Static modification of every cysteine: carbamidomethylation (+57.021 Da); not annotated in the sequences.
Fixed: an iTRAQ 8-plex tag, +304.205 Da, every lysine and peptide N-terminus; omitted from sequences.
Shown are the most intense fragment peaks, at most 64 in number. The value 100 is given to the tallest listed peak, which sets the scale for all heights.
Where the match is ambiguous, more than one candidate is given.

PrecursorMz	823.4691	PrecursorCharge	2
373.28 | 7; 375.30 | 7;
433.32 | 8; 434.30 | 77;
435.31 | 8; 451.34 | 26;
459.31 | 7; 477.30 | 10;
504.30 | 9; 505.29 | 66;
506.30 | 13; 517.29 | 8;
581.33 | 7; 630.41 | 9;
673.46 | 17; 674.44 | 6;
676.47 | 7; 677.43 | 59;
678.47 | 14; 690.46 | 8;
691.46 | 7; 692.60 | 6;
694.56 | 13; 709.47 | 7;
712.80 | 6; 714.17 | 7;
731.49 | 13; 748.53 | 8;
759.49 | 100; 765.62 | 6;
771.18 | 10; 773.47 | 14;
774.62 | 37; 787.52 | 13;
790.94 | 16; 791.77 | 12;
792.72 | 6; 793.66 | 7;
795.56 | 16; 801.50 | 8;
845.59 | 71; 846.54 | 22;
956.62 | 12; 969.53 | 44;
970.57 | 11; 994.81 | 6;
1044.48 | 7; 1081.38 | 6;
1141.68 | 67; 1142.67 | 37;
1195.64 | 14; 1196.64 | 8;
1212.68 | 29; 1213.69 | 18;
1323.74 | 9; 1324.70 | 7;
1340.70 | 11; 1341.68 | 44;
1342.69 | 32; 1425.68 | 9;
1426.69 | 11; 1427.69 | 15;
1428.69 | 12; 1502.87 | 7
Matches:
* EAPAQPAPEK	secure
Mods: only the fixed ones
Monoisotopic mass: 1644.9296 Da
Precursor error: -3.6 ppm
Bonds covered: 8 of 9
Residues whose order the peaks leave open: P8-E9
What each peak is:
373.28 | 7 <none>; 375.30 | 7 <none>;
433.32 | 8 <y1-H2O>; 434.30 | 77 <b1>;
435.31 | 8 <b1 isotope>; 451.34 | 26 <y1>;
459.31 | 7 <none>; 477.30 | 10 <a2>;
504.30 | 9 <none>; 505.29 | 66 <b2>;
506.30 | 13 <b2 isotope>; 517.29 | 8 <none>;
581.33 | 7 <none>; 630.41 | 9 <none>;
673.46 | 17 <b4>; 674.44 | 6 <b4 isotope>;
676.47 | 7 <none>; 677.43 | 59 <y3>;
678.47 | 14 <y3 isotope>; 690.46 | 8 <none>;
691.46 | 7 <none>; 692.60 | 6 <none>;
694.56 | 13 <none>; 709.47 | 7 <none>;
712.80 | 6 <none>; 714.17 | 7 <none>;
731.49 | 13 <y4-NH3>; 748.53 | 8 <y4>;
759.49 | 100 <none>; 765.62 | 6 <none>;
771.18 | 10 <none>; 773.47 | 14 <a5>;
774.62 | 37 <none>; 787.52 | 13 <none>;
790.94 | 16 <none>; 791.77 | 12 <none>;
792.72 | 6 <none>; 793.66 | 7 <none>;
795.56 | 16 <none>; 801.50 | 8 <b5>;
845.59 | 71 <y5>; 846.54 | 22 <y5 isotope>;
956.62 | 12 <y6-NH3>; 969.53 | 44 <b7>;
970.57 | 11 <b7 isotope>; 994.81 | 6 <none>;
1044.48 | 7 <y7>; 1081.38 | 6 <none>;
1141.68 | 67 <y8>; 1142.67 | 37 <y8 isotope>;
1195.64 | 14 <b9>; 1196.64 | 8 <b9 isotope>;
1212.68 | 29 <y9>; 1213.69 | 18 <y9 isotope>;
1323.74 | 9 <none>; 1324.70 | 7 <none>;
1340.70 | 11 <none>; 1341.68 | 44 <none>;
1342.69 | 32 <none>; 1425.68 | 9 <none>;
1426.69 | 11 <none>; 1427.69 | 15 <none>;
1428.69 | 12 <none>; 1502.87 | 7 <none>

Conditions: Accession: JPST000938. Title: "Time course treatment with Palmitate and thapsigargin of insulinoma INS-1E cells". The sample analysed here came from Rattus rattus. Conditions of this sample: material: INS-1E insulinoma cells; strain: INS-1E. Proteolytic enzyme: trypsin. Measured on LTQ Orbitrap Velos (CID). Low-resolution MS/MS; allow 0.5 m/z on fragment masses.